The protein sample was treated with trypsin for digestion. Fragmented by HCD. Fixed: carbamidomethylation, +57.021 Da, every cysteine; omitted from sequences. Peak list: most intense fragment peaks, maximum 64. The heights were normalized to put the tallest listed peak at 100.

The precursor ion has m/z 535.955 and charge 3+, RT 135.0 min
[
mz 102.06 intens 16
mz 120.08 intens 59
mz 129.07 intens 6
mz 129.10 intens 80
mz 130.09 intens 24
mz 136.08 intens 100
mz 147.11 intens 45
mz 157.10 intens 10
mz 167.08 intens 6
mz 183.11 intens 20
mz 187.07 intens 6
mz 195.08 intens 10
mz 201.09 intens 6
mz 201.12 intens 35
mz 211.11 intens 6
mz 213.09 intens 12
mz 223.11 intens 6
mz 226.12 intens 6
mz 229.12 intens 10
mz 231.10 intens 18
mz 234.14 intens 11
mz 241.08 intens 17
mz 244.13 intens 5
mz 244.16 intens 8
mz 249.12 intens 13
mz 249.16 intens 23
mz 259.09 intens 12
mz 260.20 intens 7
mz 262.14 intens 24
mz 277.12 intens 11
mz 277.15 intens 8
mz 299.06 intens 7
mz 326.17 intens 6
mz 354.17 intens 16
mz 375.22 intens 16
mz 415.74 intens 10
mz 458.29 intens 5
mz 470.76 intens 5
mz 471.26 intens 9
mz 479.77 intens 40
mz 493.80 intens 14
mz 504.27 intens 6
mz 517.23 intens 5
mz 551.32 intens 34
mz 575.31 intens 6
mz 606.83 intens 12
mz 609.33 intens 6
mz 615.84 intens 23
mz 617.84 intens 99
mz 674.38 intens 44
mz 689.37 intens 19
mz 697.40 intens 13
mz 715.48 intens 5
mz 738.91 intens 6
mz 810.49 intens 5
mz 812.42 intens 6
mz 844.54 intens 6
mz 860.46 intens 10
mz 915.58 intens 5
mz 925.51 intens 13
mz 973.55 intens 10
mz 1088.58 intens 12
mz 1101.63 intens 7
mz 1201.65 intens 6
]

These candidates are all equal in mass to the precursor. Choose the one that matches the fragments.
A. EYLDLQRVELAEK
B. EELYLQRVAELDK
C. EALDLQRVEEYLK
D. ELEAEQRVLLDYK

Chosen: B (EELYLQRVAELDK). The b and y ion matches total 2 for A, 10 for B, 5 for C and 3 for D.

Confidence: 0.99
Assignments: 136.08 is imm(Y) | 617.84 is y10 2+ | 129.10 is y1-H2O | 147.11 is y1 | 479.77 is y8 2+ | 201.12 is internal LD-CO | 130.09 is y1-NH3 | 262.14 is y2 | 249.16 is internal LY-CO | 231.10 is a2 | 241.08 is b2-H2O | 102.06 is a1 | 354.17 is b3-H2O | 375.22 is y3 | 259.09 is b2 | 229.12 is internal LD | 415.74 is y7 2+ | 277.15 is internal LY | 504.27 is y4 | 609.33 is y10-NH3 2+ | 201.09 is internal AE | 738.91 is y12 2+ | 575.31 is y5 | 517.23 is b4-H2O | 244.13 is y2-H2O | 470.76 is y8-H2O 2+